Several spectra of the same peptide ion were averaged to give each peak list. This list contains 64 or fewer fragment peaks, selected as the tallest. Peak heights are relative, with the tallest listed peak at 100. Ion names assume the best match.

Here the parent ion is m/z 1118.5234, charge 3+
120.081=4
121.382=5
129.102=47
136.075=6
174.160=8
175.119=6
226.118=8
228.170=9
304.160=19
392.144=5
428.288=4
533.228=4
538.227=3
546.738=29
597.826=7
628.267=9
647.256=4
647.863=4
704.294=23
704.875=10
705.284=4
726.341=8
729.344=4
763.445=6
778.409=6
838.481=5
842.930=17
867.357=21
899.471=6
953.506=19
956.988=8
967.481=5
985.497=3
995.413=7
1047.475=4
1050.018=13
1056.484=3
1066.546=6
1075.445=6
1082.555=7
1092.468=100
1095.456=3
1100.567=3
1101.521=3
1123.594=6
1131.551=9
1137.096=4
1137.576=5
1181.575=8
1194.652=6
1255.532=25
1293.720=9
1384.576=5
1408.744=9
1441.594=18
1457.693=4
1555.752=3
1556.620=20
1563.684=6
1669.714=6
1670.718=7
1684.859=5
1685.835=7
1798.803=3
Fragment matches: Imm-F at 120.081, Imm-Y at 136.075, y1 at 175.119, internal PQ at 226.118, b2 at 228.170, y2 at 304.160, internal DFE at 392.144, y4 at 533.228, y9-17^2 at 538.227, y9^2 at 546.738, b11^2 at 597.826, y10^2 at 628.267, y6 at 704.294, b13^2 at 704.875, internal PIRDEN(deam) at 726.341, b14^2 at 778.409, b7 at 838.481, b15^2 at 842.930, y7 at 867.357, b16^2 at 899.471, b8 at 953.506, b17^2 at 956.988, b18^2 at 985.497, y8 at 995.413, b19^2 at 1050.018, y9-17 at 1075.445, y9 at 1092.468, b10 at 1123.594, b20^2 at 1131.551, b11 at 1194.652, y10 at 1255.532, b12 at 1293.720, y11 at 1384.576, b13 at 1408.744, y12 at 1441.594, y13 at 1556.620, y27^2 at 1563.684, y14 at 1669.714, y14 13C at 1670.718, b15 at 1684.859, b15 13C at 1685.835
Suggested sequence: VKPIRDEN(deam)GLAVDFEIDGEYPQYGNNDER
P(correct): 0.99
Calculated monoisotopic mass: 3352.5484 Da | Matched intensity: 77% | Backbone bonds with an ion: 20 of 28 | Source protein: PFL-like enzyme TdcE (tdcE, P42632) | Location: 549-577

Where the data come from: The sample material stems from Escherichia coli. The peptide ions were fragmented by HCD.